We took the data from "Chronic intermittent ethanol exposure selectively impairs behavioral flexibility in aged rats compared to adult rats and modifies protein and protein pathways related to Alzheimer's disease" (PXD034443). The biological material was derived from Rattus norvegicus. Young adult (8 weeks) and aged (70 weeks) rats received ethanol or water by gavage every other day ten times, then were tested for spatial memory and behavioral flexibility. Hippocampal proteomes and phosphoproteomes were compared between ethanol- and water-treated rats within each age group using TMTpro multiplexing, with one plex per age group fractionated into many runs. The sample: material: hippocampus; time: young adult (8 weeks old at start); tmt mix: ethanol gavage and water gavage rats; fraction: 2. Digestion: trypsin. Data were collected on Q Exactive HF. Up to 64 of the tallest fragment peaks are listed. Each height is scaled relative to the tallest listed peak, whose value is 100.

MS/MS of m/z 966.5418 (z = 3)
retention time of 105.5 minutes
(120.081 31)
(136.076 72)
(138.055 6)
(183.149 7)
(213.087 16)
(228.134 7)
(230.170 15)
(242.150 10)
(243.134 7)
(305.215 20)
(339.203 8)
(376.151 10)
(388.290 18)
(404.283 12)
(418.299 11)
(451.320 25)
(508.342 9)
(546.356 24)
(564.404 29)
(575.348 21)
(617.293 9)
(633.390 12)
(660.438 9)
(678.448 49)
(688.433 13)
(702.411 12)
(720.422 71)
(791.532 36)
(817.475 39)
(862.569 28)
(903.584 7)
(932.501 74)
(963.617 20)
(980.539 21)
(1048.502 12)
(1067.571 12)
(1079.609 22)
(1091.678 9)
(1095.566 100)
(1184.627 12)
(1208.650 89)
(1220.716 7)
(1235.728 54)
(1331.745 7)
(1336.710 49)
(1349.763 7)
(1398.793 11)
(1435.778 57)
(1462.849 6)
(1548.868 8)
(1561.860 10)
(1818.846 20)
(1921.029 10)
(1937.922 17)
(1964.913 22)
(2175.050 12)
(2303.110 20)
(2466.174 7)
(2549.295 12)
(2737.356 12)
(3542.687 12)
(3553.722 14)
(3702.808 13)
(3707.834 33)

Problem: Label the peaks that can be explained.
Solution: 564.40: y2 | 678.45: y3 | 791.53: y4 | 862.57: y5 | 963.62: y6 | 1091.68: y7 | 1220.72: y8 | 1349.76: y9 | 1462.85: y10 | 418.30: b1 | 546.36: b2 | 633.39: b3 | 720.42: b4 | 817.48: b5 | 932.50: b6 | 1095.57: b7 | 1208.65: b8 | 1336.71: b9 | 1435.78: b10 | 1548.87: b11 | 660.44: y3-H2O | 1331.75: y9-H2O | 702.41: b4-H2O | 1067.57: a7 | 213.09: internal PD | 228.13: internal QV | 242.15: internal LQ | 243.13: internal LE | 376.15: internal PDY | 617.29: internal PDYLQ | 136.08: Y immonium | 305.22: cleaved tag

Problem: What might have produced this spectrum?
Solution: (+304.21)-LQSSPDYLQVLEEQTALNK(+304.21)I (confidence 99%)

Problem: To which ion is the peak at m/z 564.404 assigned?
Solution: The ion y2 accounts for m/z 564.404: the last 2 residues (KI), charge 1+.